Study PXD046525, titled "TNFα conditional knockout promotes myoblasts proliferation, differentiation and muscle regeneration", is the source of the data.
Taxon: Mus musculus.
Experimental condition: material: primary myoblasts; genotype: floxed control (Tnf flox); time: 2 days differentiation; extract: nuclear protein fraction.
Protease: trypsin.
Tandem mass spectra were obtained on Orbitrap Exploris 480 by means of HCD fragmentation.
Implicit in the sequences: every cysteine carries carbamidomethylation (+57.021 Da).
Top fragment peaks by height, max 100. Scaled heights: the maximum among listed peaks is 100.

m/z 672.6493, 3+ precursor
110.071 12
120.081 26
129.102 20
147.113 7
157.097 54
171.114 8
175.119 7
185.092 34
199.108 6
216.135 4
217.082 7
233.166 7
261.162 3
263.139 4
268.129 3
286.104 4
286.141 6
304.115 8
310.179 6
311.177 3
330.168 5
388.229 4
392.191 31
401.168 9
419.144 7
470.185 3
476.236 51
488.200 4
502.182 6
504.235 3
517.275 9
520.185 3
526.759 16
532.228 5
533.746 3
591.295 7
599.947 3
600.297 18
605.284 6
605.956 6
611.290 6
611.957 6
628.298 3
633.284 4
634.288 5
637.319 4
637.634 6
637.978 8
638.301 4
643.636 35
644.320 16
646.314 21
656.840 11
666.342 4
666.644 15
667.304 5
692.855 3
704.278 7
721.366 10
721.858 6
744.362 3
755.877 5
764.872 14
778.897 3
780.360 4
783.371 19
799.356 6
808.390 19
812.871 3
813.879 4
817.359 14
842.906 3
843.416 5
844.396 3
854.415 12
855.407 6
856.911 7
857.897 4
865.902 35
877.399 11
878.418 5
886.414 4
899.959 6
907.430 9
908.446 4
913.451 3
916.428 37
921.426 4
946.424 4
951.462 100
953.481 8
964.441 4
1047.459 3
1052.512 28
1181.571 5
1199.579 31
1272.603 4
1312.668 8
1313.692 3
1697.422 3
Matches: {"SPTN[Deamidated]SSEIFTPAHEENVR": 0.99}
PTMs: deamidation on N4 | Chemical formula: C85H130N24O33 | Calculated mass: 2014.9232 Da | Precursor error: +1.4 ppm | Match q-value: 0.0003 | Protein match: Mapk-regulated corepressor-interacting protein 1 (Mcrip1, Q3UGS4) | Protein's organism: Mus musculus | Neutral mass: 2014.926 Da | Stretches of unproven order: N16-V17
Fragment annotation:
- y8, 951.462
- a2, 157.097
- y8^2, 476.236
- y16^2, 916.428
- y17^3, 643.636
- y15^2, 865.902
- b2, 185.092
- y10, 1199.579
- y6^2, 392.191
- y9, 1052.512
- immonium F, 120.081
- y5, 646.314
- y14^2, 808.390
- y6, 783.371
- y10^2, 600.297
- y9^2, 526.759
- prec-H2O^3, 666.644
- y13^2, 764.872
- b8, 817.359
- immonium H, 110.071
- y7, 854.415
- y11^2, 656.840
- y12^2, 721.366
- b4, 401.168
- y16-H2O^2, 907.430
- y4, 517.275
- y11, 1312.668
- internal PT-CO, 171.114
- internal TN[Deamidated]S, 304.115
- internal TN[Deamidated], 217.082
- y15-H2O^2, 856.911
- y1, 175.119
- internal N[Deamidated]SSE, 419.144
- b7, 704.278
- internal IF-CO, 233.166
- y10-H2O^2, 591.295
- b3, 286.141
- y16^3, 611.290
- internal PT, 199.108
- b8-H2O, 799.356
- internal SEI, 330.168
- y10-H2O, 1181.571
- y13-H2O^2, 755.877
- b5, 488.200
- b9-H2O, 946.424
- b17^2, 921.426
- b9, 964.441
- internal TN[Deamidated]S-H2O, 286.104
- y3, 388.229
- y5-H2O, 628.298
- b5-H2O, 470.185
- b10-H2O, 1047.459
- b3-H2O, 268.129
- internal IF, 261.162